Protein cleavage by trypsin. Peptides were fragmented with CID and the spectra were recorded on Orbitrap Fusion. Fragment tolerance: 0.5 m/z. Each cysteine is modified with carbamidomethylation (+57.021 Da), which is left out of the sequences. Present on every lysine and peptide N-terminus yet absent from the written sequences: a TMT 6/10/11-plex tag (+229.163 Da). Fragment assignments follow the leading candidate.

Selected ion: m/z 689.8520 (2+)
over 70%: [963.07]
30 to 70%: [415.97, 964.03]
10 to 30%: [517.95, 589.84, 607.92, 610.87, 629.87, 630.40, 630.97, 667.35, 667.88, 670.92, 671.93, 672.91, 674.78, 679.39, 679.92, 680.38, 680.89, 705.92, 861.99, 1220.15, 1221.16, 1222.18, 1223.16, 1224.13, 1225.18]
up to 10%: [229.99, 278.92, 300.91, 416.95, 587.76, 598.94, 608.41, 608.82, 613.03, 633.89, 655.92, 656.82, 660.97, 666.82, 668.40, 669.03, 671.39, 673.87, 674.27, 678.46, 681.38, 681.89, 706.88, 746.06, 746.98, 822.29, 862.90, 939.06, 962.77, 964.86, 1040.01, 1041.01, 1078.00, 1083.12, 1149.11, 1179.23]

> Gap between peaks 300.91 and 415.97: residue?
Gap of 115.06 observed, consistent with residue mass 115.03 for aspartate (D).

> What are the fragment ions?
278.92 y2 +PY, 705.92 y6, 861.99 y7 +R, 963.07 y8 +T, 1078.00 y9 +D, 300.91 b1 +A, 415.97 b2 +D, 672.91 b4 +TR, 655.92 b4-NH3, 939.06 b6-NH3, 1083.12 b8-NH3, 1179.23 b9-H2O, 680.38 parent-H2O++, 416.95 b2 M+1, 656.82 b4-NH3 M+1, 673.87 b4 M+1, 706.88 y6 M+1, 862.90 y7 M+1, 964.03 y8 M+1

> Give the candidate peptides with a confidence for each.
#1 ADTRPWSGPY (highly likely)

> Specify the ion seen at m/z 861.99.
The m/z 861.99 peak is y7, meaning the last 7 residues (RPWSGPY), charge 1+.